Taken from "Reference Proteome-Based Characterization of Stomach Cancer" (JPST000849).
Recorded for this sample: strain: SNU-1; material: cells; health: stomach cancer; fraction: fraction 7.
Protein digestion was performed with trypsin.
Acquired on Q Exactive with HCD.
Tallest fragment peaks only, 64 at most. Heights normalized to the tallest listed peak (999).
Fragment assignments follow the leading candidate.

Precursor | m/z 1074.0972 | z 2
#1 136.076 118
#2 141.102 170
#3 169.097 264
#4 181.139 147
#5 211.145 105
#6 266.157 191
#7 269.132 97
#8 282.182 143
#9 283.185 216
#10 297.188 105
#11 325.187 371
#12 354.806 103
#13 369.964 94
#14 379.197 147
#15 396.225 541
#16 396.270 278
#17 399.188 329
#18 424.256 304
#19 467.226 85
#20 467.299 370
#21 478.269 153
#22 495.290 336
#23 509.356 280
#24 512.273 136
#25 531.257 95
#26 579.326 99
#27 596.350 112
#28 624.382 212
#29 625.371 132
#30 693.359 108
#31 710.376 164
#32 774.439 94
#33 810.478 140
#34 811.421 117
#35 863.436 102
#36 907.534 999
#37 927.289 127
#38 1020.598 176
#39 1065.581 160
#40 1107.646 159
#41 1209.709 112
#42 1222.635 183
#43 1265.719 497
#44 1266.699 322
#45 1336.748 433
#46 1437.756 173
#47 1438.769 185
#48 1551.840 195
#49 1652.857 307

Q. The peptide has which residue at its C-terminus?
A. K, that is, lysine.

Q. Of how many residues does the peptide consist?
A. Residues: 21.

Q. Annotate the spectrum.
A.
- 283.185: y2 +QK[+8.0142]
- 396.270: y3 +L
- 509.356: y4 +L
- 624.382: y5 +D
- 810.478: y7 +SV
- 907.534: y8 +P
- 1020.598: y9 +L
- 1107.646: y10 +S
- 1265.719: y12 +GT
- 1336.748: y13 +A
- 1551.840: y15 +NT
- 169.097: b2 +AP
- 282.182: b3 +L
- 396.225: b4 +N
- 495.290: b5 +V
- 596.350: b6 +T
- 710.376: b7 +N
- 811.421: b8 +T
- 266.157: y2-NH3
- 379.197: b4-NH3
- 478.269: b5-NH3
- 693.359: b7-NH3
- 1222.635: b13-H2O
- 141.102: a2
- 467.299: a5
- 1065.581: parent-NH3^2
- 211.145: internal-PL
- 325.187: internal-PLN
- 399.188: internal-PSVD
- 424.256: internal-PLNV
- 512.273: internal-PSVDL

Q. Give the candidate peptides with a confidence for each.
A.
- APLNVTNTAGTSLPSVDLLQK[+8.0142] (0.99)

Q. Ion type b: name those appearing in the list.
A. b2, b3, b4, b5, b6, b7 and b8.

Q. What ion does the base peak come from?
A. The peak at m/z 907.534 is assigned to y8, which represents the last 8 residues (PSVDLLQK), charge 1+.

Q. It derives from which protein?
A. mRNA-decapping enzyme 1A (DCP1A, Q9NPI6), residues 377 to 397.